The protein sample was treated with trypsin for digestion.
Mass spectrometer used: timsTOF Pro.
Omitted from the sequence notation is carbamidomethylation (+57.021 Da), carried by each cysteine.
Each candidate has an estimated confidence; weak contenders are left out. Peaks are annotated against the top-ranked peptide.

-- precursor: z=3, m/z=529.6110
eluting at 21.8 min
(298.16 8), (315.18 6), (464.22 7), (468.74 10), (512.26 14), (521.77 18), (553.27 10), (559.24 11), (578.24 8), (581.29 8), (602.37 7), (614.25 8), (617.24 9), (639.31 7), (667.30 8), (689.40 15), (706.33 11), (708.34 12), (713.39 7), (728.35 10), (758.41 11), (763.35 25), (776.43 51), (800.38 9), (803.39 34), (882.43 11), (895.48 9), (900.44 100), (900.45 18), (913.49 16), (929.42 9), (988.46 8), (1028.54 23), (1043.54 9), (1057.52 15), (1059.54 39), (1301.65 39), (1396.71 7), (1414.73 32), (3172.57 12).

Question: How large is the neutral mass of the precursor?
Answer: Evaluating 3 × (m/z − 1.00728) gives 1585.811 Da.

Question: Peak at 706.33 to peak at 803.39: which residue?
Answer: With a residue mass of 97.05, proline (P) matches the gap of 97.06.

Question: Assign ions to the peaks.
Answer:
578.24  y6
706.33  y7
803.39  y8
882.43  y9-H2O
900.44  y9
1028.54  y10
1301.65  y12
1396.71  y13-H2O
1414.73  y13

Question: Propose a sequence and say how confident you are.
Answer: {"ATLSWKPPKDDGGSK": "secure"}

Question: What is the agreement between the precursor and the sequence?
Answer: Calculated m/z: 529.6106; error: +0.7 ppm.

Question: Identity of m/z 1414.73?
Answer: Peak m/z 1414.73 -> y13: the last 13 residues (LSWKPPKDDGGSK), charge 1+.